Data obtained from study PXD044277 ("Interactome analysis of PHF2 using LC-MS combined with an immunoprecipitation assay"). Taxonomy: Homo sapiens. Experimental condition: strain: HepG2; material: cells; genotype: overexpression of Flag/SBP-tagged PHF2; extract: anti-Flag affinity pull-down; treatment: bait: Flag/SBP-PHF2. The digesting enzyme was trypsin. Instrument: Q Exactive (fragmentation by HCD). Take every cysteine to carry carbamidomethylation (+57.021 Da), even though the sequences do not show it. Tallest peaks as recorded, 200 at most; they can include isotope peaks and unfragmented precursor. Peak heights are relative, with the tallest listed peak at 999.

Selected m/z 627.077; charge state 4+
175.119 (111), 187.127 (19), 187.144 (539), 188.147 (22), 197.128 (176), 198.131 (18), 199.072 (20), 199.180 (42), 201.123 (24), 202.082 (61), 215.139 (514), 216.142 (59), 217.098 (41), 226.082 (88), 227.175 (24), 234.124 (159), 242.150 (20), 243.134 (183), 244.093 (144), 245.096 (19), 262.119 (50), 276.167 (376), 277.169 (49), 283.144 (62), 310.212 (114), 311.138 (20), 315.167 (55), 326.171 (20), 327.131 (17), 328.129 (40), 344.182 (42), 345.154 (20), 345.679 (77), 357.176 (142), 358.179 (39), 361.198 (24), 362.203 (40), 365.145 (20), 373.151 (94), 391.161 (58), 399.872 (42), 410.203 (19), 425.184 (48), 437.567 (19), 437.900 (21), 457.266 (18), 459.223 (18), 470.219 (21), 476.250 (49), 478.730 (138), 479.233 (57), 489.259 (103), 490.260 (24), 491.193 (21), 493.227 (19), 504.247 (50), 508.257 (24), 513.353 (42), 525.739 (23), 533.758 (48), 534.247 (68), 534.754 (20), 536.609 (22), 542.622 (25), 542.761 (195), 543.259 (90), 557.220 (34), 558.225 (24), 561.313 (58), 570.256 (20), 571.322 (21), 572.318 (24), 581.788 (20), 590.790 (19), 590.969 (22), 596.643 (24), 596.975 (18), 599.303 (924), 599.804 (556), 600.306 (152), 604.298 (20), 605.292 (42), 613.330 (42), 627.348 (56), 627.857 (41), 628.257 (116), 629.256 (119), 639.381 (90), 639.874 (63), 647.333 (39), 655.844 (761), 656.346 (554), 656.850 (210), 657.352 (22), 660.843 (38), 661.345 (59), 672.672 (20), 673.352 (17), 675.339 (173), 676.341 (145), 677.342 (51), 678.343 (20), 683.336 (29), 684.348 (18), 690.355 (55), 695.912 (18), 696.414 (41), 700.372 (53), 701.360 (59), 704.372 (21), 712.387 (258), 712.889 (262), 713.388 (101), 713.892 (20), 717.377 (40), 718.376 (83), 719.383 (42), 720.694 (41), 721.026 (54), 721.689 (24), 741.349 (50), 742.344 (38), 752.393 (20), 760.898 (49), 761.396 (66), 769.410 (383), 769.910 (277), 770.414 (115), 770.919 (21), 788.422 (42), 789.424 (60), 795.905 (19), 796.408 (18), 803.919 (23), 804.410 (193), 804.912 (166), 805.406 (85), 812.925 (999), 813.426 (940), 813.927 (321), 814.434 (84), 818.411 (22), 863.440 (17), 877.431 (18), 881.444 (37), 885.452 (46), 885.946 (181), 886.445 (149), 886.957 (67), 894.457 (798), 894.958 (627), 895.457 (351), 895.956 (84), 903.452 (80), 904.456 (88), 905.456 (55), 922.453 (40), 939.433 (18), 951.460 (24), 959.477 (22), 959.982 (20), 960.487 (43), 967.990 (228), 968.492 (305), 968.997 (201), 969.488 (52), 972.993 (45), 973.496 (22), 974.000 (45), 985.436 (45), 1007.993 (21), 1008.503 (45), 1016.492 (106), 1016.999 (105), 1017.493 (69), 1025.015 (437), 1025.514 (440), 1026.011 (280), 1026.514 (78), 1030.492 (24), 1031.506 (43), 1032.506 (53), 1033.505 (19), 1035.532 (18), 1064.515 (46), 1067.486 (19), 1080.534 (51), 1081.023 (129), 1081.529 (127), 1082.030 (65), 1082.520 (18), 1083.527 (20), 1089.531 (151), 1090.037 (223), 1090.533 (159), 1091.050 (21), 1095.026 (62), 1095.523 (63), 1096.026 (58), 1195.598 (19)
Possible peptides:
#1 LTLENFYSNLILQHEERETR | 0.99
Calculated mass: 2504.2660 Da
Share of listed intensity explained: 84%
Backbone bonds with an ion: 17 of 19
Order not fixed by the main ion series: L1-T2, R17-E18
Interpreted peaks: 812.925 y13++; 813.426 y13++ isotope; 599.303 y9++; 894.457 y14++; 655.844 y10++; 894.958 y14++ isotope; 599.804 y9++ isotope; 656.346 y10++ isotope; 187.144 a2; 215.139 b2; 1025.514 y16++ isotope; 1025.015 y16++; 769.410 y12++; 276.167 y2; 895.457 y14++ 2nd isotope; 813.927 y13++ 2nd isotope; 968.492 y15++ isotope; 1026.011 y16++ 2nd isotope; 769.910 y12++ isotope; 712.889 y11++ isotope; 712.387 y11++; 967.990 y15++; 1090.037 y17++ isotope; 656.850 y10++ 2nd isotope; 968.997 y15++ 2nd isotope; 542.761 y8++; 804.410 y13-NH3++; 243.134 int(LE); 885.946 y14-NH3++; 197.128 b2-H2O; 804.912 y13-NH3++ isotope; 234.124 int(NF-CO); 1090.533 y17++ 2nd isotope; 600.306 y9++ 2nd isotope; 1089.531 y17++; 886.445 y14-NH3++ isotope; 244.093 int(EN); 357.176 int(LEN); 478.730 y7++; 1081.023 y17-NH3++; 1081.529 y17-NH3++ isotope; 770.414 y12++ 2nd isotope; 310.212 b3-H2O; 175.119 y1; 1016.492 y16-NH3++; 1016.999 y16-NH3++ isotope; 713.388 y11++ 2nd isotope; 373.151 int(ENF-H2O); 543.259 y8++ isotope; 226.082 int(EN-H2O); 814.434 y13++ 3rd isotope; 895.956 y14++ 3rd isotope; 718.376 b6; 1026.514 y16++ 3rd isotope; 345.679 y5++; 1017.493 y16-NH3++ 2nd isotope; 534.247 y8-NH3++; 761.396 y12-NH3++ isotope; 1082.030 y17-NH3++ 2nd isotope; 283.144 int(FY-CO); 202.082 int(SN); 701.360 b6-NH3; 216.142 b2 isotope; 561.313 y4; 391.161 int(ENF); 479.233 y7++ isotope; 315.167 int(SNL); 690.355 y5; 700.372 b6-H2O; 1080.534 y17-H2O++; 262.119 int(NF); 504.247 int(LENF); 760.898 y12-NH3++; 277.169 y2 isotope; 533.758 y8-H2O++; 425.184 int(NFY); 885.452 y14-H2O++; 1064.515 b9-H2O; 972.993 b16++; 974.000 b16++ 2nd isotope; 960.487 y15-NH3++ 2nd isotope; 344.182 int(TLE); 199.180 int(LI-CO); 399.872 y9+++; 719.383 b6 isotope; 358.179 int(LEN) isotope; 647.333 y10-NH3++; 881.444 b7; 227.175 int(LI); 596.643 y14+++; 803.919 y13-H2O++; 959.477 y15-NH3++; 188.147 a2 isotope; 973.496 b16++ isotope; 657.352 y10++ 3rd isotope; 470.219 y7-NH3++; 770.919 y12++ 3rd isotope; 437.900 y10+++ isotope; 242.150 int(LQ); 311.138 int(FY); 713.892 y11++ 3rd isotope; 326.171 int(TLE-H2O); 959.982 y15-NH3++ isotope; 365.145 int(YSN); 245.096 int(EN) isotope; 410.203 y6++; 1195.598 b10; 1067.486 y8-NH3; 590.790 y9-NH3++; 437.567 y10+++; 939.433 y7-NH3; 457.266 b4; 198.131 b2-H2O isotope; 596.975 y14+++ isotope; 863.440 b7-H2O